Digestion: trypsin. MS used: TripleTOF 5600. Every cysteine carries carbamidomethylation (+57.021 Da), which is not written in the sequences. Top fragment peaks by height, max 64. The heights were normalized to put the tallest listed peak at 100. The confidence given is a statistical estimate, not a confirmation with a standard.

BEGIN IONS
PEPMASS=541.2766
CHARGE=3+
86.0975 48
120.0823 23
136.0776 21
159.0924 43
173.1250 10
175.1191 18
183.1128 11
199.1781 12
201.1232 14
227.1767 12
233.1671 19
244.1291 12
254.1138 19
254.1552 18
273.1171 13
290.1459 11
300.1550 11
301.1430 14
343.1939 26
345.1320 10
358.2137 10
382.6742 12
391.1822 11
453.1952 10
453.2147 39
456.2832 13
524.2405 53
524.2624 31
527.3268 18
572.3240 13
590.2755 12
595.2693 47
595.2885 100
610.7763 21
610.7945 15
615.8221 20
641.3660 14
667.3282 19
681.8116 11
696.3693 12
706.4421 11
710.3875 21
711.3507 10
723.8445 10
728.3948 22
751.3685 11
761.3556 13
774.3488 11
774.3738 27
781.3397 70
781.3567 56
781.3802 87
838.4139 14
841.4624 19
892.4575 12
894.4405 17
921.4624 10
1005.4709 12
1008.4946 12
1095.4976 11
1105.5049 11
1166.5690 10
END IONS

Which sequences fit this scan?
VTAAIASNIWAAYDR
Estimated probability: 90%

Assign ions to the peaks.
{"Imm-L/I": 86.0975, "Imm-Y": 136.0776, "Imm-W": 159.0924, "a2": 173.1250, "y1": 175.1191, "b2-H2O": 183.1128, "b2": 201.1232, "internal-TAA": 244.1291, "y4-NH3++": 254.1138, "y2-NH3": 273.1171, "y2": 290.1459, "b4": 343.1939, "y6-NH3++": 382.6742, "y6++": 391.1822, "y3": 453.2147, "b5": 456.2832, "y4": 524.2405, "b6": 527.3268, "y5": 595.2885, "y12-NH3++": 667.3282, "b8-H2O": 710.3875, "y13++": 711.3507, "b8": 728.3948, "y6": 781.3567, "b9": 841.4624, "y7": 894.4405, "y8": 1008.4946, "y10": 1166.5690}